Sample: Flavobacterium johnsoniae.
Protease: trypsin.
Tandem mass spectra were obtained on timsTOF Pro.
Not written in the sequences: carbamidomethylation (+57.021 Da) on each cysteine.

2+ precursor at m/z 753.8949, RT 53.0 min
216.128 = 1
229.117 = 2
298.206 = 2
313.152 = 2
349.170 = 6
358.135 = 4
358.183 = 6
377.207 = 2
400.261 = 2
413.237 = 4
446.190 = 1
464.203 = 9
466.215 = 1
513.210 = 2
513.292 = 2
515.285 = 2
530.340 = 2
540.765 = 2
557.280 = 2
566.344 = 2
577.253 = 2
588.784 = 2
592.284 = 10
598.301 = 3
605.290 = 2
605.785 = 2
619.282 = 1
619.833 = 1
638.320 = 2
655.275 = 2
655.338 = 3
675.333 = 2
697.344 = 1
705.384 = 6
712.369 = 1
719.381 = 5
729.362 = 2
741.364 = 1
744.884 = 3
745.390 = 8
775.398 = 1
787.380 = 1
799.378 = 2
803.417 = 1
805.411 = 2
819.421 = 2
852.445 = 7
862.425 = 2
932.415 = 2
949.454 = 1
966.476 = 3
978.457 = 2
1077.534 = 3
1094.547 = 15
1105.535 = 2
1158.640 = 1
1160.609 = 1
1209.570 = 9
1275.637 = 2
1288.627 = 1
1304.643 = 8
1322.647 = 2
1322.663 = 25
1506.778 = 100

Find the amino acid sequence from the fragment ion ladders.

The precursor appears at m/z 753.8949 with charge 2+; its neutral mass is 1505.775 Da.

Start at 19.018 (water plus a proton) and follow the y series from the C-terminus:
y ion 349.170: +330.152 = unidentified residues
y ion 464.203: +115.033 = D
y ion 592.284: +128.081 = K
y ion 705.384: +113.100 = L/I
y ion 852.445: +147.061 = F
y ion 966.476: +114.031 = N
y ion 1094.547: +128.071 = Q
y ion 1209.570: +115.023 = D
y ion 1322.663: +113.093 = L/I
From the end of the y ladder to the whole peptide (MH+): 184.12 = a gap (could be A + L/I, in either order)

In the b series, reading runs from the N-terminus and begins at a proton (1.007):
b ion 413.237: +412.230 = unidentified residues
b ion 655.338: +242.101 = a gap (could be N + Q, in either order)

Sequence with mass gaps: [gap 184.12]LDQNFLKD[gap 330.152]. L = Leu or Ile.

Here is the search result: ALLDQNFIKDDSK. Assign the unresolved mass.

The gap of 184.12 is AL, calculated 184.121.
The gap of 330.152 is DSK, calculated 330.154.
Whole peptide: calculated 1505.773 Da, measured 1505.775.

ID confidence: high
Ion assignments: 229.117 -> internal LD; 349.170 -> y(3); 358.135 -> internal DQN; 413.237 -> b(4); 446.190 -> y(4)-H2O; 464.203 -> y(4); 513.292 -> b(9)-H2O++; 592.284 -> y(5); 605.290 -> y(10)++; 638.320 -> b(6)-NH3; 655.338 -> b(6); 705.384 -> y(6); 744.884 -> prec-H2O++; 745.390 -> prec-NH3++; 852.445 -> y(7); 949.454 -> y(8)-NH3; 966.476 -> y(8); 1077.534 -> y(9)-NH3; 1094.547 -> y(9); 1209.570 -> y(10); 1304.643 -> y(11)-H2O; 1322.663 -> y(11); 1506.778 -> prec